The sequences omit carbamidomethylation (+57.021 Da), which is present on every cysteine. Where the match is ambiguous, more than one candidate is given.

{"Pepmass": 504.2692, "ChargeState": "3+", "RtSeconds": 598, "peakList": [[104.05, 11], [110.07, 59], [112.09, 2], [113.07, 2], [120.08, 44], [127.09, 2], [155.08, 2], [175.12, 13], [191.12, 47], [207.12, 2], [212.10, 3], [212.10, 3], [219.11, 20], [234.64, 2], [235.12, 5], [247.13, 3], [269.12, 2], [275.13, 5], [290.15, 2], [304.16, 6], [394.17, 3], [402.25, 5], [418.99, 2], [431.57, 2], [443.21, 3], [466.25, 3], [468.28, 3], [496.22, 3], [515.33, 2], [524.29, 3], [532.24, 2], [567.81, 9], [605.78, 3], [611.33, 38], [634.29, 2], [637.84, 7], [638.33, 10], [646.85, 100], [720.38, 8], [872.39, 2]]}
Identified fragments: 175.12 (y1 +R), 468.28 (y3 +HR), 234.64 (y3^2+), 524.29 (y8^2+), 567.81 (y9^2+ +S), 611.33 (y10^2+ +S), 646.85 (y11^2+ +A), 431.57 (y11^3+), 720.38 (y12^2+ +F), 219.11 (b2 +AF), 290.15 (b3 +A), 637.84 (y11-18^2+), 638.33 (y11-17^2+), 191.12 (a2), 110.07 (imm(H)), 112.09 (imm(R-17)), 120.08 (imm(F))
Proposed peptide: AFASSSHLIEHRR
Probability: 0.99
Elemental formula: C65H103N23O19 | Calculated mass: 1509.7801 Da | Mass error: +3.8 ppm | Share of listed intensity explained: 83% | Bond coverage: 7 of 12 | From protein: Zinc finger protein 778 (ZNF778, Q96MU6) | Taxon: Homo sapiens | Order not shown by the fragments: S6-E10, H11-R12

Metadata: Species sampled: Homo sapiens. U2OS cells expressing lysine-deficient tagged SUMO; SUMO conjugates purified, digested, SUMO-modified peptides enriched and analysed unfractionated and in fractions by nanoLC-MS/MS on a Q Exactive HF. Conditions of this sample: strain: U2OS; material: cells; method: Q Exactive HF; fraction: F6. Digestion: trypsin. Dissociation method: HCD.